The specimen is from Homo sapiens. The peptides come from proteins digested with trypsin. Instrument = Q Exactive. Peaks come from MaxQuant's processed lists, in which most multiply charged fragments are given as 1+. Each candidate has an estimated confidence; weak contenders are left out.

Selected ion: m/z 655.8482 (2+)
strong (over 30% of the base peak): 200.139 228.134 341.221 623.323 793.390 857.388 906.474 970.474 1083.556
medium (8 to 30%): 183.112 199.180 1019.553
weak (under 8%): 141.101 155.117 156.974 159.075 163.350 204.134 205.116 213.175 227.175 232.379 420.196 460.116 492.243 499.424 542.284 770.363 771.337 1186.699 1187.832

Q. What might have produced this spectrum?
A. NILISM[Oxidation]PNAHGK - very strong

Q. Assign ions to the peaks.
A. y2+ 204.13; y6+ 623.32; y7+ 770.36; y8+ 857.39; y9+ 970.47; y10+ 1083.56; y10++ 542.28; b2+ 228.13; b3+ 341.22; y8-CH4SO+ 793.39; y8-H2O++ 420.20; y9-CH4SO+ 906.47; y10-CH4SO+ 1019.55; a2+ 200.14; internal-IL-CO 199.18; internal-IL 227.18

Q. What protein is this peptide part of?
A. Serine/threonine-protein kinase/endoribonuclease IRE1 (ERN1, O75460), residues 693 to 704.

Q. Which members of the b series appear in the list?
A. b2 and b3.

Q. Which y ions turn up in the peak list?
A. y2, y6, y7, y8, y9 and y10.

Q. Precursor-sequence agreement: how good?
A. The m/z calculates to 655.8479, so the error is +0.5 ppm.